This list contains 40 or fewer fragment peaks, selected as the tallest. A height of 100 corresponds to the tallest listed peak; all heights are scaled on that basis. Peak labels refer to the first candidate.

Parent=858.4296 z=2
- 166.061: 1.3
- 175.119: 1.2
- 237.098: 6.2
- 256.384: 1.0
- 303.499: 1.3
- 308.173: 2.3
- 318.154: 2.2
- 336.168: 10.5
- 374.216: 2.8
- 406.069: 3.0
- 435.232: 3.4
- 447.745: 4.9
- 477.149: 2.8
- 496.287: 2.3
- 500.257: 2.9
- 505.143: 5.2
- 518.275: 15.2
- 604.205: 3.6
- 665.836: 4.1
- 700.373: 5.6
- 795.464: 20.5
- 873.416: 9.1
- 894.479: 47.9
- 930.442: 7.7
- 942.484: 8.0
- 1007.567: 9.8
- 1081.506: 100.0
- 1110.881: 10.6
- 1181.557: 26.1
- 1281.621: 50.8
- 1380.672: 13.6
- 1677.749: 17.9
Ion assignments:
1081.506	y9
1281.621	y11
518.275	b5-H2O
1380.672	y12
336.168	b3
237.098	b2
435.232	b4
374.216	y3
308.173	a3
318.154	b3-H2O
166.061	b1
175.119	y1
Sequence: [Formyl]-HAVVTVPAYFNDAQR (0.90)
Chemical formula: C77H114N22O23
Precursor mass error: +1.1 ppm
Bonds covered: 7 of 14
Observed mass: 1714.845 Da
Order taken from the database: T5-V6, P7-D12, A13-Q14

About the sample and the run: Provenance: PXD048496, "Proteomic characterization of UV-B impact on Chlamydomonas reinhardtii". Sampled organism(s): Chlamydomonas reinhardtii. The sample: material: cells, membrane-enriched pellet; treatment: control (UV-B blocked); time: 16 h; medium: High Salt Medium. Proteins were digested with trypsin. Note that the instrument was Q Exactive HF.